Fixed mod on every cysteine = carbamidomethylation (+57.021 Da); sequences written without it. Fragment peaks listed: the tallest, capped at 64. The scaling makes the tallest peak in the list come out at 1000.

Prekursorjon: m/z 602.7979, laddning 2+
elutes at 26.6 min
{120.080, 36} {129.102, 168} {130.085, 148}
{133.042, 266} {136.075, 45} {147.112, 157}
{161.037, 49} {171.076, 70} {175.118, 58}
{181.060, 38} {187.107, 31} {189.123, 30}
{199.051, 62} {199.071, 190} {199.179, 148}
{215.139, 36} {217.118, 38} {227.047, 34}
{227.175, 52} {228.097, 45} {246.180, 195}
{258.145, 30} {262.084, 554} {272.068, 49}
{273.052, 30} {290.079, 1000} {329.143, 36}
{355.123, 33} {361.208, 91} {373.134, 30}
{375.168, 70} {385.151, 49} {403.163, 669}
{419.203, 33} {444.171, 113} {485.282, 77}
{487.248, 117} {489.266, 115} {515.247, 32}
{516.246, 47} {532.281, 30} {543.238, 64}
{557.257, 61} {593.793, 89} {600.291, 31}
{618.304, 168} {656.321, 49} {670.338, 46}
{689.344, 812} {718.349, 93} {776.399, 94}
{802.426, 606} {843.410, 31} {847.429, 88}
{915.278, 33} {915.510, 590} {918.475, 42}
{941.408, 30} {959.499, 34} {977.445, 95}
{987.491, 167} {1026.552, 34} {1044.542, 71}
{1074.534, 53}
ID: CELIAEQDVK [0.99]
Elemental formula: C50H85N13O19S; Calculated mass: 1203.5805 Da; Error: +0.6 ppm; Share of listed intensity explained: 74%; Protein: Serine/threonine-protein phosphatase 4 catalytic subunit 1 (pph-4.1, Q9XW79); Organism: Caenorhabditis elegans; Neutral mass: 1203.581 Da; Order not fixed by the main ion series: C1-E2
Fragment matches:
129.10 → y1-H2O
130.09 → y1-NH3
133.04 → a1
147.11 → y1
199.18 → internal LI-CO
227.18 → internal LI
246.18 → y2
262.08 → a2
272.07 → b2-H2O
290.08 → b2
329.14 → internal AEQ
355.12 → internal EQD-H2O
361.21 → y3
373.13 → internal EQD
375.17 → a3
385.15 → b3-H2O
403.16 → b3
444.17 → internal AEQD
489.27 → y4
516.25 → b4
593.79 → p-H2O++
600.29 → y5-H2O
618.30 → y5
689.34 → y6
802.43 → y7
915.51 → y8

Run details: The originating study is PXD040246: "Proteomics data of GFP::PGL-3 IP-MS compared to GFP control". The sample analysed here came from Caenorhabditis elegans. Recorded for this sample: material: embryos; treatment: heat stress (26 °C); extract: GFP-Trap immunoprecipitation. The peptides come from proteins digested with trypsin. Instrument = Orbitrap Exploris 480; fragmentation = HCD.